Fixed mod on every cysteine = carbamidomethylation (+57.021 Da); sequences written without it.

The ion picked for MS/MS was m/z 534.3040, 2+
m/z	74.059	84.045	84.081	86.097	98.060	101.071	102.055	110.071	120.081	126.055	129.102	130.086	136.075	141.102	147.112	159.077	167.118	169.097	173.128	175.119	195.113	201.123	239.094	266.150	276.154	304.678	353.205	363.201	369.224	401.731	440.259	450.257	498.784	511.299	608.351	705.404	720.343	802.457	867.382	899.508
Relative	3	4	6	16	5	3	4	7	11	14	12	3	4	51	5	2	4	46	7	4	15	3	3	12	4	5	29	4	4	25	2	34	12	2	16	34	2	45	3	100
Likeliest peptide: APPPPPAAPPR 99%
Molecular formula: C50H78N14O12
Monoisotopic mass: 1066.5924 Da
Mass error: +1.0 ppm
Share of listed intensity explained: 79%
Backbone bonds with an ion: 9 of 10
Residues whose order the peaks leave open: none
Identified fragments: {"141.102": "a2", "167.118": "int(PP-CO)", "169.097": "b2", "175.119": "y1", "195.113": "int(PP)", "266.150": "b3", "304.678": "y6++", "353.205": "y7++", "363.201": "b4", "369.224": "y3", "401.731": "y8++", "440.259": "y4", "450.257": "y9++", "498.784": "y10++", "511.299": "y5", "608.351": "y6", "705.404": "y7", "802.457": "y8", "899.508": "y9"}

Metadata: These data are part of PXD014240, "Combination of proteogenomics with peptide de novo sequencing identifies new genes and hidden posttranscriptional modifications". The sample material stems from Sordaria macrospora. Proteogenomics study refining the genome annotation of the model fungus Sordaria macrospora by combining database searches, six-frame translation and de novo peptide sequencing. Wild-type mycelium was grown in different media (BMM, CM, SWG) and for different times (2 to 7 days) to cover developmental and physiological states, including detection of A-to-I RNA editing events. Sample details: strain: R19027 (wild type); genotype: wild type; genome: PRJNA391581; material: mycelium; time: 7 days; medium: BMM liquid medium; method: trypsin digestion, pH 8. The proteins had been digested by trypsin.